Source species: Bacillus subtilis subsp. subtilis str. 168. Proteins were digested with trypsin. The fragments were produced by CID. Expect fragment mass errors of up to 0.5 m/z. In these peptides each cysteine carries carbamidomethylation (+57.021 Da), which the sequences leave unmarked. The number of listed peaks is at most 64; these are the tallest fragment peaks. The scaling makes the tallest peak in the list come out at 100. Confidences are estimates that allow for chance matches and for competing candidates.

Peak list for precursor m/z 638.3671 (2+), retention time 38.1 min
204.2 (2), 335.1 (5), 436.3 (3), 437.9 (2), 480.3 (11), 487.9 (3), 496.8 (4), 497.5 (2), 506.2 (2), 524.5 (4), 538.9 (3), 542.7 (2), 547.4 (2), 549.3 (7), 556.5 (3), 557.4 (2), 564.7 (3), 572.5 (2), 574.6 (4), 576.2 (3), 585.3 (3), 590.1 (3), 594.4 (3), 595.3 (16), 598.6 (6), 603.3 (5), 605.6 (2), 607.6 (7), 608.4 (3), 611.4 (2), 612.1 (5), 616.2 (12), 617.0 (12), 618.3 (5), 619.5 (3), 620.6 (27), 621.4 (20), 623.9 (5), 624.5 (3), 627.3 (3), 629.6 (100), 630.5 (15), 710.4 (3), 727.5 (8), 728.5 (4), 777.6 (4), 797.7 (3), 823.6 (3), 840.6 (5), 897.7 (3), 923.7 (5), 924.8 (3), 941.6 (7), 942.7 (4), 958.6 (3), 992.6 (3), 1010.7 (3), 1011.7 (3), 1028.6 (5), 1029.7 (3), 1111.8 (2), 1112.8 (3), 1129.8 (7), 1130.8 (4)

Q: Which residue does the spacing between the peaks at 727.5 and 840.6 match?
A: A gap of 113.1 fits leucine or isoleucine (L/I), residue mass 113.1.

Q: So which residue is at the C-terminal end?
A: Lysine [K].

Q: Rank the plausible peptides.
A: QTIRVELTSTK, 0.99

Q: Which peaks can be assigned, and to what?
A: 436.3 (y4), 549.3 (y5), 777.6 (y7), 598.6 (b5), 727.5 (b6), 840.6 (b7), 941.6 (b8), 710.4 (b6-NH3), 823.6 (b7-NH3), 923.7 (b8-H2O), 1010.7 (b9-H2O), 1011.7 (b9-NH3), 1111.8 (b10-H2O), 1112.8 (b10-NH3), 629.6 (prec-H2O++), 728.5 (b6 isotope), 924.8 (b8-H2O isotope), 942.7 (b8 isotope)

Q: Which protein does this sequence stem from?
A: Branched-chain-amino-acid aminotransferase 2 (ilvK, P39576), residues 4 to 14.

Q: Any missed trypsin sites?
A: 1, namely after R4.

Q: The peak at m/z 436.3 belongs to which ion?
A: The ion y4 accounts for m/z 436.3: the last 4 residues (TSTK), charge 1+.